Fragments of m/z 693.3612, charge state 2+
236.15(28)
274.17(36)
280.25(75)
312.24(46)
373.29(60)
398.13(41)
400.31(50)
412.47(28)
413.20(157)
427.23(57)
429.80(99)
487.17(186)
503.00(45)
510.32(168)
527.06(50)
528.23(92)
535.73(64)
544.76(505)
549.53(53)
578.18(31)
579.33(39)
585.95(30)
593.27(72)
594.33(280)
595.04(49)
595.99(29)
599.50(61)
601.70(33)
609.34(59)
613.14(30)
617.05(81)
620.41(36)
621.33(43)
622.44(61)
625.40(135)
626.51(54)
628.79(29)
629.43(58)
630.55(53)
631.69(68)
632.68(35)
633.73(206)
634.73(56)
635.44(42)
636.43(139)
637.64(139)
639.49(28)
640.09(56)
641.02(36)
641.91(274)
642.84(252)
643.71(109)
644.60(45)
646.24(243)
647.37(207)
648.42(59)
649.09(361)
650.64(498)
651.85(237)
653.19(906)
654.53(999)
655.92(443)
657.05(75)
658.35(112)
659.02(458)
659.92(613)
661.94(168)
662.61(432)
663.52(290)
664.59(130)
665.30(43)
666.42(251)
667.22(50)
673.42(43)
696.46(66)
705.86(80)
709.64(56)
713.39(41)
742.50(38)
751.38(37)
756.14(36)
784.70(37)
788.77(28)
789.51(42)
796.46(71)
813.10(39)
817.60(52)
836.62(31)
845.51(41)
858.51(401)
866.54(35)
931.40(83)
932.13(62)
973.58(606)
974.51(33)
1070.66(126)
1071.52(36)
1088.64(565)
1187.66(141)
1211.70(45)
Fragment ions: y2+ +VR at 274.17 | y3+ +V at 373.29 | y4+ +H at 510.32 | y5+ +Y at 673.42 | y7+ +GK at 858.51 | y8+ +D at 973.58 | y9+ +N[+0.9840] at 1088.64 | y9++ at 544.76 | y10+ +V at 1187.66 | y10++ at 594.33 | b4+ at 413.20 | b5+ +D at 528.23 | b7+ +GK at 713.39 | b11+ at 1211.70 | b3-H2O+ at 280.25 | y8+ isotope at 974.51
First choice: TPVN[+0.9840]DGKYHVVR (0.99)
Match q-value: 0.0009

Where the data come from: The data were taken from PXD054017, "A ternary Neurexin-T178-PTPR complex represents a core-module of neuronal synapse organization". Species in the dataset: Mus musculus and Rattus norvegicus. Recorded for this sample: material: brain membrane fraction; treatment: affinity purification with anti-NRX3; method: Orbitrap Elite, CID top10. The proteins were cleaved with trypsin. Fragmentation by CID. Expect fragment mass errors of up to 0.5 m/z.